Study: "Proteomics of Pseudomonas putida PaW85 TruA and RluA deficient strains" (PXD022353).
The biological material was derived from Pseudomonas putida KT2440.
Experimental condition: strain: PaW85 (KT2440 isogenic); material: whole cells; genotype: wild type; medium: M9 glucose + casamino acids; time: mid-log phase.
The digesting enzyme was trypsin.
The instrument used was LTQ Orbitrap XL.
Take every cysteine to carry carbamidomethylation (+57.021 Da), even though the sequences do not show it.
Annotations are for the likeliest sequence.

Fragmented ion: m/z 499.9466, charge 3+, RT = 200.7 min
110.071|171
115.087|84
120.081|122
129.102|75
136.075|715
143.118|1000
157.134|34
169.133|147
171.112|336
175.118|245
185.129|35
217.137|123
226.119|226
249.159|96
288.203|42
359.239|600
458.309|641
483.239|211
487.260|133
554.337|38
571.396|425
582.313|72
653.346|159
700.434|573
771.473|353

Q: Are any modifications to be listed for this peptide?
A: No reportable modification.

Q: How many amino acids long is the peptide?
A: Length: 14 residues.

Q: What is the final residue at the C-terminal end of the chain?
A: Arginine (R).

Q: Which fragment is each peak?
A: y1 +R at 175.118, y2 +L at 288.203, y3 +A at 359.239, y4 +V at 458.309, y5 +L at 571.396, y6 +E at 700.434, y7 +A at 771.473, b2 +GL at 171.112, a2 at 143.118, LA-28 internal at 157.134, LA internal at 185.129

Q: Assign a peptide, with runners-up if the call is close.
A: GLEGEQLAELVALR - high

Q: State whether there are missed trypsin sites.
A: None present.